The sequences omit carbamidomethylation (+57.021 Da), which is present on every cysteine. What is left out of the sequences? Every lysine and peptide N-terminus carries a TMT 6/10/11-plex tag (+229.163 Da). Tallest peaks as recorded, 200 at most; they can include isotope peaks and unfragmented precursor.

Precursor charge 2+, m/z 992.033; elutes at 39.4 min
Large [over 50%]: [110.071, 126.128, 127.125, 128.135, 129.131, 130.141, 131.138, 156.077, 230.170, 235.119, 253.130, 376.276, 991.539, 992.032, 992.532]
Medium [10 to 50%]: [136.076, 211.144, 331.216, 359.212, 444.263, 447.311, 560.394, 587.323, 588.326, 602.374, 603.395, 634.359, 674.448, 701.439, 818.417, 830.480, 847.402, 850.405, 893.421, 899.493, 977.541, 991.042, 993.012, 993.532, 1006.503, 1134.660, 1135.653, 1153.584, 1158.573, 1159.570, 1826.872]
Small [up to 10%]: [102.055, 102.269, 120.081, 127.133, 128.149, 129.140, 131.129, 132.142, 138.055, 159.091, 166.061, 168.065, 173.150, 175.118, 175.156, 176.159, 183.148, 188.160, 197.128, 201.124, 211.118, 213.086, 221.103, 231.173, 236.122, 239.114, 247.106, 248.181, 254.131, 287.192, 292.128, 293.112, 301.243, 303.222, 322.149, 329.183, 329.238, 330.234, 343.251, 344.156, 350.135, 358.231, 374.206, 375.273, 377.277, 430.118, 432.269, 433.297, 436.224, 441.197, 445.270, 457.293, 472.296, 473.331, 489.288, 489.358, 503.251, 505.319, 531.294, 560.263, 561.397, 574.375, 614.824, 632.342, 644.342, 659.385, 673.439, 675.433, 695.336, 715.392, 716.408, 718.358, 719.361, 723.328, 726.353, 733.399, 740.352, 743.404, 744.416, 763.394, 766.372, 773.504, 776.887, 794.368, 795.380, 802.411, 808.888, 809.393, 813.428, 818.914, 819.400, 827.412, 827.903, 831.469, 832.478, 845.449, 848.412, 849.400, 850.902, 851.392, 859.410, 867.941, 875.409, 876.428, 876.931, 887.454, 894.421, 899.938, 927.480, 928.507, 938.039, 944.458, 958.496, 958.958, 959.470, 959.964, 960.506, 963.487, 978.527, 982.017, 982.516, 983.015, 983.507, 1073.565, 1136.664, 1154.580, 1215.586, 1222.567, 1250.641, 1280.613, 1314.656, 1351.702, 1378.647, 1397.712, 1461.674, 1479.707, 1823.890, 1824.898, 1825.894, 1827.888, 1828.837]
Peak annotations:
376.276	y1
505.319	y2
634.359	y3
830.480	y5
977.541	y6
489.288	y6++
1351.702	y9
827.903	y12++
329.238	b1
444.263	b2
531.294	b3
632.342	b4
733.399	b5
893.421	b6
1006.503	b7
1153.584	b8
1250.641	b9
716.408	y4-NH3
960.506	y6-NH3
718.358	y10-NH3++
819.400	y12-NH3++
715.392	b5-H2O
875.409	b6-H2O
301.243	a1
992.032	p++
102.055	immonium E
120.081	immonium F
230.170	tag ion
126.128	reporter ion
127.125	reporter ion
127.133	reporter ion
128.135	reporter ion
129.131	reporter ion
129.140	reporter ion
130.141	reporter ion
131.138	reporter ion
132.142	reporter ion isotope
231.173	tag ion isotope
377.277	y1 isotope
445.270	b2 isotope
894.421	b6 isotope
992.532	p++ isotope
1154.580	b8 isotope
Hits:
1) VDSTTCLFPVEEK, 99%
Calculated mass: 1982.0436 Da | Matched intensity: 46% | Bond coverage: 12 of 12 | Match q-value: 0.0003 | Protein: Glutamine--fructose-6-phosphate aminotransferase [isomerizing] 1 (GFPT1, Q06210) | Position in protein: 259-271

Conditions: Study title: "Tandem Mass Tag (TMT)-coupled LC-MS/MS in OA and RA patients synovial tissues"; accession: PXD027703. Species: Homo sapiens. Sample conditions: run type: fraction series; material: synovial tissue; mixed groups: rheumatoid arthritis pools and osteoarthritis pools; extract: high pH reversed-phase peptide fraction. Proteolysis was carried out with trypsin. Instrument and fragmentation method: Q Exactive, HCD.